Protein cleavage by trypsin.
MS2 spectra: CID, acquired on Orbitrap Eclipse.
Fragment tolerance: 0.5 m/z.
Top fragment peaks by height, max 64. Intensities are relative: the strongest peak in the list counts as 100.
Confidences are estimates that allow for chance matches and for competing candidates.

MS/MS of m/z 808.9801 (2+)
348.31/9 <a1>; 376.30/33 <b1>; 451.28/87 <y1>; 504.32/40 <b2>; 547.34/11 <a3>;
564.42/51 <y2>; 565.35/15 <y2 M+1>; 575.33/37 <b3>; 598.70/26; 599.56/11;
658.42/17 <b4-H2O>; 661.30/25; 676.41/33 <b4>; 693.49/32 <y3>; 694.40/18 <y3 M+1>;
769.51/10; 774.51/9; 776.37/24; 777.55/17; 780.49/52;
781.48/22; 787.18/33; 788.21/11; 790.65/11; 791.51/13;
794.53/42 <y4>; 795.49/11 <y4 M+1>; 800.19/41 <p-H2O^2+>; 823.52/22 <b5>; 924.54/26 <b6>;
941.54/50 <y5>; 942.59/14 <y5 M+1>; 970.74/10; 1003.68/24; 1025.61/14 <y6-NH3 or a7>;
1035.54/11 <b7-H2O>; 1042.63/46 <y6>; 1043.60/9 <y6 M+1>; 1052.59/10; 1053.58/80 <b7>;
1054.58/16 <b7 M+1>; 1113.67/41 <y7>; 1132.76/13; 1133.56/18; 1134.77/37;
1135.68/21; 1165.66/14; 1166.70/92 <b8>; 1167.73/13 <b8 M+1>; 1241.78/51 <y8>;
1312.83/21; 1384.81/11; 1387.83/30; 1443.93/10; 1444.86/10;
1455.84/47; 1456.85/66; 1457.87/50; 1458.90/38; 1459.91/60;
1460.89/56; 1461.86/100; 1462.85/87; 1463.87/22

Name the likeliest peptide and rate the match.
1. (+304.21)-AQATFTEIK(+304.21) (very strong)

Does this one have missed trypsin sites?
Count: 0.

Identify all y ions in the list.
y1, y2, y3, y4, y5, y6, y7 and y8.

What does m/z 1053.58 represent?
The peak at m/z 1053.58 belongs to b7, i.e. the first 7 residues (AQATFTE), charge 1+.

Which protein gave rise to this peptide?
Complexin-4 (CPLX4, Q7Z7G2), residues 142 to 150.